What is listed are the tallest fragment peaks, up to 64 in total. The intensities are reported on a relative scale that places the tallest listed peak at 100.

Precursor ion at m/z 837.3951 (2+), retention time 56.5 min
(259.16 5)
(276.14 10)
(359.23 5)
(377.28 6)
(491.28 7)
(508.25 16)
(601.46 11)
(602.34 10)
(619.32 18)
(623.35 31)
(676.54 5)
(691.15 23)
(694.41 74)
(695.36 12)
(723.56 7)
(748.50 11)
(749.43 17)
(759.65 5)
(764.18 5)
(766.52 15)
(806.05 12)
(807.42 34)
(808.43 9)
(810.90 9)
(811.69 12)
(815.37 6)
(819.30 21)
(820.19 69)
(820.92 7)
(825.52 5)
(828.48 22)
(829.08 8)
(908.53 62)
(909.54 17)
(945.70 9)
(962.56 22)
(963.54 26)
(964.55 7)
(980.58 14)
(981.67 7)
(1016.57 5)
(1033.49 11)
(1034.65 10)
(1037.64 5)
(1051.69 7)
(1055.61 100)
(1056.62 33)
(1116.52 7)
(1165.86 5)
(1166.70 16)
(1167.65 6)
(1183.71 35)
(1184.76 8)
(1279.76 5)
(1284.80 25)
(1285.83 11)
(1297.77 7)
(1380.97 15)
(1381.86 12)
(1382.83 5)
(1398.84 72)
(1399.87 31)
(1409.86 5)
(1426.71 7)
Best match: FQNTQFTIADMETK
Est. probability: 0.99
Formula: C73H112N18O25S; Monoisotopic mass: 1672.7767 Da; Cleavages seen: 12 of 13; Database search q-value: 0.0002; Organism: Clostridioides difficile; Order not shown by the fragments: T13-K14
Annotated peaks:
(259.16 5) b2-NH3
(276.14 10) b2
(359.23 5) y3-H2O
(377.28 6) y3
(491.28 7) unassigned
(508.25 16) y4
(601.46 11) b5-H2O
(602.34 10) unassigned
(619.32 18) b5
(623.35 31) y5
(676.54 5) y6-H2O
(691.15 23) y12-H2O^2
(694.41 74) y6
(695.36 12) y6 M+1
(723.56 7) unassigned
(748.50 11) b6-H2O
(749.43 17) b6-NH3
(759.65 5) unassigned
(764.18 5) y13^2
(766.52 15) b6
(806.05 12) unassigned
(807.42 34) y7
(808.43 9) y7 M+1
(810.90 9) unassigned
(811.69 12) unassigned
(815.37 6) unassigned
(819.30 21) unassigned
(820.19 69) unassigned
(820.92 7) unassigned
(825.52 5) unassigned
(828.48 22) precursor-H2O^2
(829.08 8) unassigned
(908.53 62) y8
(909.54 17) y8 M+1
(945.70 9) unassigned
(962.56 22) b8-H2O
(963.54 26) b8-NH3
(964.55 7) b8-NH3 M+1
(980.58 14) b8
(981.67 7) b8 M+1
(1016.57 5) unassigned
(1033.49 11) b9-H2O
(1034.65 10) unassigned
(1037.64 5) y9-H2O
(1051.69 7) b9
(1055.61 100) y9
(1056.62 33) y9 M+1
(1116.52 7) unassigned
(1165.86 5) unassigned
(1166.70 16) b10
(1167.65 6) b10 M+1
(1183.71 35) y10
(1184.76 8) y10 M+1
(1279.76 5) b11-H2O
(1284.80 25) y11
(1285.83 11) y11 M+1
(1297.77 7) b11
(1380.97 15) unassigned
(1381.86 12) unassigned
(1382.83 5) unassigned
(1398.84 72) y12
(1399.87 31) y12 M+1
(1409.86 5) b12-NH3
(1426.71 7) b12

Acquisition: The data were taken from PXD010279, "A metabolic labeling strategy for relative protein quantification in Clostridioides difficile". The sample originates from Clostridioides difficile 630. Proteins were proteolysed with trypsin. Which instrument and fragmentation? LTQ Orbitrap Velos and CID. MS2 resolution: low (0.5 m/z tolerance).